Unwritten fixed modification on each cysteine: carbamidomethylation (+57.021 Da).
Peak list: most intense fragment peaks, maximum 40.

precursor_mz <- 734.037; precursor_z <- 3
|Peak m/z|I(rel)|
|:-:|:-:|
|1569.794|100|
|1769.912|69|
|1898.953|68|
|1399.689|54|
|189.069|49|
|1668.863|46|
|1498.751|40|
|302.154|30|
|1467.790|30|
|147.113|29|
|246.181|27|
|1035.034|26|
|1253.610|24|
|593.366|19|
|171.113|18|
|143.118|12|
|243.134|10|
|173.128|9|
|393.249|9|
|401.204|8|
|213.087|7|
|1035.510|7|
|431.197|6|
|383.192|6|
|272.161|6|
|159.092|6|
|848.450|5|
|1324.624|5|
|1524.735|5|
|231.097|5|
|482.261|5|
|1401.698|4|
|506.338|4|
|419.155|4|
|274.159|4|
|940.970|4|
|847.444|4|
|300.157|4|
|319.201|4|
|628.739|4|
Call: MGIETVAVFSDADRN(deam)SLFVK, 95%
Mods: deamidation on N15
Matched intensity: 85%
Bond coverage: 14 of 19
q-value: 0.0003
Protein match: Methylcrotonoyl-CoA carboxylase subunit alpha, mitochondrial (mccc-1, O45430)
Precursor neutral mass: 2199.089 Da
Order not fixed by the main ion series: F9-S10, D11-N15
Fragment ions: 147.113 (y1 +K); 246.181 (y2 +V); 393.249 (y3 +F); 506.338 (y4 +L); 593.366 (y5 +S); 1399.689 (y12); 1498.751 (y13 +V); 1569.794 (y14 +A); 1668.863 (y15 +V); 1769.912 (y16 +T); 1898.953 (y17 +E); 1035.034 (y19²⁺ +GI); 189.069 (b2 +MG); 302.154 (b3 +I); 431.197 (b4 +E); 1035.510 (b10); 940.970 (y17-H2O²⁺); 274.159 (a3); 143.118 (int GI-CO); 171.113 (int GI); 213.087 (int ET-H2O); 231.097 (int ET); 243.134 (int IE); 272.161 (int TVA); 300.157 (int GIE); 401.204 (int GIET)

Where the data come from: This one is from Caenorhabditis elegans. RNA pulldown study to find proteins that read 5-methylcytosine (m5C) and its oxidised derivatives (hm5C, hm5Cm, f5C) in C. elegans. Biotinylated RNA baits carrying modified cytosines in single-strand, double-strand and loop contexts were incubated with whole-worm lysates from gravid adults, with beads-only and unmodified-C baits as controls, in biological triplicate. Sample details: material: whole worm lysate, RNA bait pulldown; time: gravid adult; medium: NGM plates with E. coli HB101. Proteolysis: trypsin. Instrument = Q Exactive. Peaks come from MaxQuant's processed lists, in which most multiply charged fragments are given as 1+.